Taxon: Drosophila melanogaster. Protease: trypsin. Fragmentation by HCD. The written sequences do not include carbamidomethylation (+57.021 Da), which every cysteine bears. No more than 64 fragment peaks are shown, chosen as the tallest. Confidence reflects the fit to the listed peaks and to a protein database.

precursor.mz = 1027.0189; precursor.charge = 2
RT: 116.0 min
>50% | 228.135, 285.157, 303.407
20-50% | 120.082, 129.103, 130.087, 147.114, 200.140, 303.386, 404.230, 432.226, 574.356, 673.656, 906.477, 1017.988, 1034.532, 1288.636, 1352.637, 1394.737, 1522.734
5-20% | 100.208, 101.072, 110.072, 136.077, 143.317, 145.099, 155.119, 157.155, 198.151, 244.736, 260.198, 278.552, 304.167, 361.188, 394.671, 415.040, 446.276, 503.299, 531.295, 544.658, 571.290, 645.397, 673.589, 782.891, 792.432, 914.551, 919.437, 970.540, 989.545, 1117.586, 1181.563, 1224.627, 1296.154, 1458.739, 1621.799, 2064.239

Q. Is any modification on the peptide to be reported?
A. Yes (oxidation on M10 and oxidation on M14).

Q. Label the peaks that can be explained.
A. 147.114 = y1, 260.198 = y2, 574.356 = y5, 645.397 = y6, 792.432 = y7, 906.477 = y8, 1034.532 = y10, 1181.563 = y11, 1352.637 = y13, 1522.734 = y15, 1621.799 = y16, 228.135 = b2, 285.157 = b3, 432.226 = b4, 531.295 = b5, 129.103 = y1-H2O, 130.087 = y1-NH3, 970.540 = y10-CH4SO, 1288.636 = y13-CH4SO, 1458.739 = y15-CH4SO, 571.290 = b6-NH3, 200.140 = a2, 404.230 = a4, 503.299 = a5, 304.167 = GFV internal, 361.188 = GFVG internal, 120.082 = immonium F

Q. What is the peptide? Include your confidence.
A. NIGFVGLGNM[Oxidation]GANM[Oxidation]ASNLIK
Assignment confidence: confident, 99%

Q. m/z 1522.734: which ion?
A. The peak at m/z 1522.734 comes from y15, that is, the last 15 residues (GLGNMGANMASNLIK), charge 1+.

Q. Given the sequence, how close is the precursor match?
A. m/z calculated: 1027.0139. Resulting error: +4.9 ppm.

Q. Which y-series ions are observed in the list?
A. y1, y2, y5, y6, y7, y8, y10, y11, y13, y15 and y16.

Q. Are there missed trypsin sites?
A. None.